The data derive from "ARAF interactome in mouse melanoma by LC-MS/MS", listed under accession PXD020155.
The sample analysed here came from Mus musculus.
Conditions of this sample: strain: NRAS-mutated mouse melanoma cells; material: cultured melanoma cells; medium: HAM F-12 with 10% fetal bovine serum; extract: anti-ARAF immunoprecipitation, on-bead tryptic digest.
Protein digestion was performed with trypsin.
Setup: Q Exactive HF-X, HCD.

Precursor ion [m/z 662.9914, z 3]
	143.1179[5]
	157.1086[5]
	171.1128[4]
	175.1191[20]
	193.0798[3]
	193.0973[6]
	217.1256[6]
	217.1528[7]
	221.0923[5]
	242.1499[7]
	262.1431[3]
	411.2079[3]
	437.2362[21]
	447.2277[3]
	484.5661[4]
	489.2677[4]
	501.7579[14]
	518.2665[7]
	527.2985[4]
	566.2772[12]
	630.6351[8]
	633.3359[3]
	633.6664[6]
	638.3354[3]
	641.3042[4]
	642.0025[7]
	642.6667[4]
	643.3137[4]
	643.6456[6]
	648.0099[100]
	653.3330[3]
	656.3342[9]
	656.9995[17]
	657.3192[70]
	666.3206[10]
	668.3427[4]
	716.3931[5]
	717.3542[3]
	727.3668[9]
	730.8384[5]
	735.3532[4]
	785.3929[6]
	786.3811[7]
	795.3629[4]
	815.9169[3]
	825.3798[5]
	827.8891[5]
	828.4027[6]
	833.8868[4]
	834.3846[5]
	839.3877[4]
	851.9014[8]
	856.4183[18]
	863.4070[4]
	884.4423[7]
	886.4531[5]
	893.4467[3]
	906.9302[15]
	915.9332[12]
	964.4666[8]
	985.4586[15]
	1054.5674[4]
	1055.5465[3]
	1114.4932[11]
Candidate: RQLEEAEEEAQRANASR (confidence 99%)
Modifications: none; Chemical formula: C78H131N29O32; Monoisotopic mass: 1985.9515 Da; Mass error: +0.4 ppm; Matched intensity: 55%; Bond coverage: 14 of 16; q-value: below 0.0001; Protein's organism: Mus musculus; Measured neutral mass: 1985.952 Da; Residues the ladder does not order: A10-R12
Ion assignments:
	143.1179[5] = unassigned
	157.1086[5] = y(1)-H2O
	171.1128[4] = unassigned
	175.1191[20] = y(1)
	193.0798[3] = unassigned
	193.0973[6] = unassigned
	217.1256[6] = unassigned
	217.1528[7] = unassigned
	221.0923[5] = unassigned
	242.1499[7] = QL internal
	262.1431[3] = unassigned
	411.2079[3] = unassigned
	437.2362[21] = y(8)++
	447.2277[3] = y(4)
	484.5661[4] = unassigned
	489.2677[4] = unassigned
	501.7579[14] = y(9)++
	518.2665[7] = y(5)
	527.2985[4] = b(4)
	566.2772[12] = y(10)++
	630.6351[8] = unassigned
	633.3359[3] = unassigned
	633.6664[6] = unassigned
	638.3354[3] = b(5)-H2O
	641.3042[4] = unassigned
	642.0025[7] = unassigned
	642.6667[4] = unassigned
	643.3137[4] = unassigned
	643.6456[6] = unassigned
	648.0099[100] = unassigned
	653.3330[3] = unassigned
	656.3342[9] = b(5)
	656.9995[17] = parent-H2O+++
	657.3192[70] = parent-NH3+++
	666.3206[10] = y(12)++
	668.3427[4] = unassigned
	716.3931[5] = unassigned
	717.3542[3] = unassigned
	727.3668[9] = b(6)
	730.8384[5] = y(13)++
	735.3532[4] = b(12)++
	785.3929[6] = y(7)-NH3
	786.3811[7] = unassigned
	795.3629[4] = y(14)++
	815.9169[3] = unassigned
	825.3798[5] = unassigned
	827.8891[5] = b(14)++
	828.4027[6] = unassigned
	833.8868[4] = unassigned
	834.3846[5] = unassigned
	839.3877[4] = b(7)-NH3
	851.9014[8] = y(15)++
	856.4183[18] = b(7)
	863.4070[4] = b(15)++
	884.4423[7] = unassigned
	886.4531[5] = unassigned
	893.4467[3] = unassigned
	906.9302[15] = b(16)++
	915.9332[12] = y(16)++
	964.4666[8] = unassigned
	985.4586[15] = b(8)
	1054.5674[4] = unassigned
	1055.5465[3] = unassigned
	1114.4932[11] = b(9)